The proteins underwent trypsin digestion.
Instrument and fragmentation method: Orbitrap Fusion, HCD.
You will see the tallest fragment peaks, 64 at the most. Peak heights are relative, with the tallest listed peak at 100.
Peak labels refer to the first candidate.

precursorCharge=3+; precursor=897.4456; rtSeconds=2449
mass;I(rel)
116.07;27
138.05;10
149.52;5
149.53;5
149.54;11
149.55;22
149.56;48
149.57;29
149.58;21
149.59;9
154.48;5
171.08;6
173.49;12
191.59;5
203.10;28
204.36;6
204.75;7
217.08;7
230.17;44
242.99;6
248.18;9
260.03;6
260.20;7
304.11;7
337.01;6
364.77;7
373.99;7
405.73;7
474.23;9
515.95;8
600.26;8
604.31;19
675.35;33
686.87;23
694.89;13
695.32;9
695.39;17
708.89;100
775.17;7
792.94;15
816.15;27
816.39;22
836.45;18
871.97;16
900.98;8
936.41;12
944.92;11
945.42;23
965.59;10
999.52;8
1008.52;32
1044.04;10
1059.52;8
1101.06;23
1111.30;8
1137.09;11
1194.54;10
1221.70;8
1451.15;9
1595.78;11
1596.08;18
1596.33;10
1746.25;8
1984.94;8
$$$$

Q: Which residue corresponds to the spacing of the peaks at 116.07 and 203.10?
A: A gap of 87.03 fits serine (S), residue mass 87.03.

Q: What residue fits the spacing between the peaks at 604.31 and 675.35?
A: For a gap of 71.04, the match is alanine (A), with residue mass 71.04.

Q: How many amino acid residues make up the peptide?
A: The peptide has 24 residues.

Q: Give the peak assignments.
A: 116.07 -> y1 +P, 203.10 -> y2 +S, 604.31 -> b4, 675.35 -> b5 +A, 1059.52 -> b9, 708.89 -> b10^2 +K[TMT6plex], 792.94 -> b12^2 +PA, 836.45 -> b13^2 +S, 871.97 -> b14^2 +A, 1008.52 -> b17^2 +GTD, 1044.04 -> b18^2 +A, 1101.06 -> b19^2 +N, 999.52 -> b17-H2O^2, 304.11 -> int. SES, 230.17 -> intact tag

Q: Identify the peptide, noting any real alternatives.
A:
1. [TMT6plex]-ASESAPASEK[TMT6plex]PASAGTDANASESP (confidence 99%)

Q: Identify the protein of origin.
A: Golgi reassembly stacking protein 2 (GORASP2, A0A8D1JP67), residues 429 to 452; it is shared, with other genes numbering 1.

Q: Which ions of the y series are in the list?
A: y1 and y2.

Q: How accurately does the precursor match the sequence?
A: Expected m/z 897.4434; deviation +2.4 ppm.